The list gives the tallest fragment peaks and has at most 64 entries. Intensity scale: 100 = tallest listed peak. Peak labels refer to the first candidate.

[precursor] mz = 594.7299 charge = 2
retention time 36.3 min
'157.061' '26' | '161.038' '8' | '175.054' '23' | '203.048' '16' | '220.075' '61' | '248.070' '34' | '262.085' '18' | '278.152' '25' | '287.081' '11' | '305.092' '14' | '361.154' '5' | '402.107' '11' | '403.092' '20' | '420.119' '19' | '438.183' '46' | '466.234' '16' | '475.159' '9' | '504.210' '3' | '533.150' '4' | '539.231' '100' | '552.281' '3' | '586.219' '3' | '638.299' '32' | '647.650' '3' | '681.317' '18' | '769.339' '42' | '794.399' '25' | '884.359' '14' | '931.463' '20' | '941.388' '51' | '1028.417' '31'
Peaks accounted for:
- 278.152: y2 +MK
- 438.183: y3 +C(+57.02)
- 539.231: y4 +T
- 638.299: y5 +V
- 769.339: y6 +M
- 884.359: y7 +D
- 941.388: y8 +G
- 1028.417: y9 +S
- 248.070: b2 +C(+57.02)S
- 305.092: b3 +G
- 420.119: b4 +D
- 287.081: b3-H2O
- 402.107: b4-H2O
- 533.150: b5-H2O
- 220.075: a2
- 586.219: precursor-NH3++
- 262.085: int(TC(+57.02))
- 361.154: int(VTC(+57.02))
Rank 1: C(+57.02)SGDMVTC(+57.02)MK (confident)
Modifications: carbamidomethylation on C1 and carbamidomethylation on C8 | Elemental formula: C44H77N13O17S4 | Theoretical neutral mass: 1187.4443 Da | Backbone bonds with an ion: 8 of 9 | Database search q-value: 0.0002 | Order not shown by the fragments: M9-K10

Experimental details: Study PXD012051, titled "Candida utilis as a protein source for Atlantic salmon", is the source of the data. Sample species: Salmo salar. Recorded for this sample: material: blood plasma. Digestion protease: trypsin. Acquisition was done on Q Exactive.